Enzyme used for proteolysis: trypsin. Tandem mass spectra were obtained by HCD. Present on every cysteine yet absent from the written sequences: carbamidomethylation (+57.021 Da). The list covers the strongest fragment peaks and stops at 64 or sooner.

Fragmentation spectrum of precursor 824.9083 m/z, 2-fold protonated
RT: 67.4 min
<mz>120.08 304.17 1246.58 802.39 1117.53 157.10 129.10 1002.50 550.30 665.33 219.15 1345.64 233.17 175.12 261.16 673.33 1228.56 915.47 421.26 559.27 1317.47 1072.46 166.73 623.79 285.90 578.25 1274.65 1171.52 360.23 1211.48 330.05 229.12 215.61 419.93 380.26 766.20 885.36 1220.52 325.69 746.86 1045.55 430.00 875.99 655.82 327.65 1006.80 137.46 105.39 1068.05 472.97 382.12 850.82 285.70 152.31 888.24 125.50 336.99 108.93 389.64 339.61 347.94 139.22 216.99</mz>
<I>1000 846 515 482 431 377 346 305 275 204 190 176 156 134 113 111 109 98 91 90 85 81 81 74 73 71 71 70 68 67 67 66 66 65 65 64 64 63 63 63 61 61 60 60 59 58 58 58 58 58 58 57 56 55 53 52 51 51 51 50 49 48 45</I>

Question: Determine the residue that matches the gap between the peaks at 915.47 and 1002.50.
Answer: Observed 87.03, residue mass 87.03, matched to serine (S).

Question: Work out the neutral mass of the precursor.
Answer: Take the m/z, subtract 1.00728, multiply what remains by 2, and you get 1647.802 Da.

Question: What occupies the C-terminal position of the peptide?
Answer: Arginine, i.e. R.

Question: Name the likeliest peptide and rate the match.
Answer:
#1 [Carbamyl]-LFVEDSIHDEFVR (prob. 99%)

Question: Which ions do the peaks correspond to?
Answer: 120.08 immonium F, 304.17 b2, 1246.58 y10, 802.39 y6, 1117.53 y9, 157.10 b1, 129.10 a1, 1002.50 y8, 550.30 y4, 665.33 y5, 1345.64 y11, 175.12 y1, 673.33 y11++, 1228.56 b10, 915.47 y7, 421.26 y3, 559.27 y9++, 623.79 y10++, 229.12 int(VE), 746.86 y12++